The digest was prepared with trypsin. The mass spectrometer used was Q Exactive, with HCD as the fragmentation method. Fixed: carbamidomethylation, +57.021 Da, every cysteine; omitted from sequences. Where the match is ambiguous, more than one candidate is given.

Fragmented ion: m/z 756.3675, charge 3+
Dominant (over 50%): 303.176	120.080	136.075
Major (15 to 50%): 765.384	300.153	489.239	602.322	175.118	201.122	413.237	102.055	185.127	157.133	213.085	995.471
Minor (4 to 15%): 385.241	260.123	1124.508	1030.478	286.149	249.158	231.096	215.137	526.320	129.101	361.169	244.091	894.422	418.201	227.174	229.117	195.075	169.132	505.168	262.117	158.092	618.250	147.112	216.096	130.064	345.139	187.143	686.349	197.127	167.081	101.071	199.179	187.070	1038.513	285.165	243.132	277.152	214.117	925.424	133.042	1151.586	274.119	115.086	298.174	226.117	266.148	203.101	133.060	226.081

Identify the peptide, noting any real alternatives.
LADILCTNEIETEYLADQR (0.99)

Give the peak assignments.
  175.118 y1
  303.176 y2
  418.201 y3
  489.239 y4
  602.322 y5
  765.384 y6
  894.422 y7
  995.471 y8
  1124.508 y9
  185.127 b2
  300.153 b3
  413.237 b4
  526.320 b5
  686.349 b6
  1030.478 b9
  158.092 y1-NH3
  285.165 y2-H2O
  286.149 y2-NH3
  157.133 a2
  385.241 a4
  187.070 int. AD
  199.179 int. IL-CO
  201.122 int. DI-CO
  203.101 int. ET-CO
  213.085 int. ET-H2O
  215.137 int. EI-CO
  216.096 int. TN
  226.081 int. NE-H2O
  227.174 int. IL
  229.117 int. DI
  231.096 int. ET
  243.132 int. EI
  244.091 int. NE
  249.158 int. YL-CO
  274.119 int. LC
  277.152 int. YL
  345.139 int. TNE
  505.168 int. CTNE
  101.071 imm Q
  102.055 imm E
  133.042 imm C(cam)
  136.075 imm Y

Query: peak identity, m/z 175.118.
It is y1 at m/z 175.118: the last residue (R), charge 1+.

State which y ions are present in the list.
y1, y2, y3, y4, y5, y6, y7, y8 and y9.

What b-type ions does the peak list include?
b2, b3, b4, b5, b6 and b9.